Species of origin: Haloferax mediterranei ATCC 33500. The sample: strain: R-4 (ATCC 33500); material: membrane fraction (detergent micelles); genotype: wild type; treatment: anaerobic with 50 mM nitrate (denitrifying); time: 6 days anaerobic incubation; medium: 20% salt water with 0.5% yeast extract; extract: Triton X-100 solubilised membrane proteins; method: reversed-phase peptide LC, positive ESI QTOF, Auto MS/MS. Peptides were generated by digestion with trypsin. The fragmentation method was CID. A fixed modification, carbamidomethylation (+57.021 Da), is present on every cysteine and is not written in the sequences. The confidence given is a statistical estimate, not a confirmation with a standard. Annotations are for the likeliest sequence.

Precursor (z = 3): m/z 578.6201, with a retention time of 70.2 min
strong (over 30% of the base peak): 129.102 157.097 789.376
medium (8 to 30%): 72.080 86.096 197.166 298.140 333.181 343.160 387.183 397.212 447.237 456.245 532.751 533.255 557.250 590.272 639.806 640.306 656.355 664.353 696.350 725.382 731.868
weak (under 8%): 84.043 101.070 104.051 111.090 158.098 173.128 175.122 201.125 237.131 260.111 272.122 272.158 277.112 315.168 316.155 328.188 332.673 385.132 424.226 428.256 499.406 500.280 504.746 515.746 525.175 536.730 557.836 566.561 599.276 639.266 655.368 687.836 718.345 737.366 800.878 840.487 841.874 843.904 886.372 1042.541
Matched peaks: a2 = 129.102 | b2 = 157.097 | y14^2 = 789.376 | y11^2 M+1 = 640.306 | immonium V = 72.080 | y11^2 = 639.806 | b4 = 343.160 | immonium L/I = 86.096 | y13^2 = 731.868 | y10^2 = 590.272 | y12^2 = 696.350 | b5 = 456.245 | y5 = 664.353 | int LVD = 328.188 | a4 = 315.168 | y12-NH3^2 = 687.836 | b3 = 272.122 | y1 = 175.122
Peptide candidates:
1. GVDALVDGDLDRDAFR - 99%
Elemental formula: C73H116N22O27
Theoretical neutral mass: 1732.8380 Da
Intensity explained: 60%
Backbone bonds with an ion: 7 of 15
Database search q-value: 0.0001
Protein's organism: Haloferax mediterranei
Precursor neutral mass: 1732.838 Da
Order taken from the database: G1-V2, D7-D11, R12-F15